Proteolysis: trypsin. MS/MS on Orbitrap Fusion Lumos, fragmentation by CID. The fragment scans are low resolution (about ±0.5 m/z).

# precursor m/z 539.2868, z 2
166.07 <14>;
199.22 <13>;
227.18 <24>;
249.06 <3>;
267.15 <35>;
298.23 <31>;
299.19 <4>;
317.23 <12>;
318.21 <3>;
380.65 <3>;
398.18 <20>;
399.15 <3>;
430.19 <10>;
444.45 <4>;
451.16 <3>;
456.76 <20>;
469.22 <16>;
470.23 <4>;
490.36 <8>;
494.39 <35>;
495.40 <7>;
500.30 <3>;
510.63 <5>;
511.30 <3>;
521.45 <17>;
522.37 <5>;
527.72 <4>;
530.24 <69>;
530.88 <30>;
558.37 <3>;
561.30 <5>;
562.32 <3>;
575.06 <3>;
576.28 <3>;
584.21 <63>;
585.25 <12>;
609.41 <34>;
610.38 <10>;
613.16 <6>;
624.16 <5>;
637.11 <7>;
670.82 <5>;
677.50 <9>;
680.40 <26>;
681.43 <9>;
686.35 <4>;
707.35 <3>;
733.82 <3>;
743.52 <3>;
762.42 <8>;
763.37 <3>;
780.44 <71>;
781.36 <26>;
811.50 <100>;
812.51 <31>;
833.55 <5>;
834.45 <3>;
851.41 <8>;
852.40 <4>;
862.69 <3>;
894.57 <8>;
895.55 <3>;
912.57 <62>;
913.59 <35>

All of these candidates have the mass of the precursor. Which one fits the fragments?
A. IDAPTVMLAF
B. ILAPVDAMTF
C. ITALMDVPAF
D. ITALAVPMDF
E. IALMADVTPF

Chosen: B (ILAPVDAMTF).

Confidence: confident, 99%
Peak assignments: 811.50 -> b8, 780.44 -> y7, 530.24 -> precursor-H2O(2+), 584.21 -> y5, 912.57 -> b9, 913.59 -> b9 M+1, 267.15 -> y2, 494.39 -> b5, 609.41 -> b6, 298.23 -> b3, 812.51 -> b8 M+1, 680.40 -> b7, 781.36 -> y7 M+1, 227.18 -> b2, 398.18 -> y3, 469.22 -> y4, 166.07 -> y1, 199.22 -> a2, 585.25 -> y5 M+1, 610.38 -> b6 M+1, 681.43 -> b7 M+1, 762.42 -> y7-H2O, 894.57 -> b9-H2O, 851.41 -> y8, 495.40 -> b5 M+1, 852.40 -> y8 M+1, 470.23 -> y4 M+1, 763.37 -> y7-H2O M+1, 895.55 -> b9-H2O M+1, 399.15 -> y3 M+1, 249.06 -> y2-H2O, 451.16 -> y4-H2O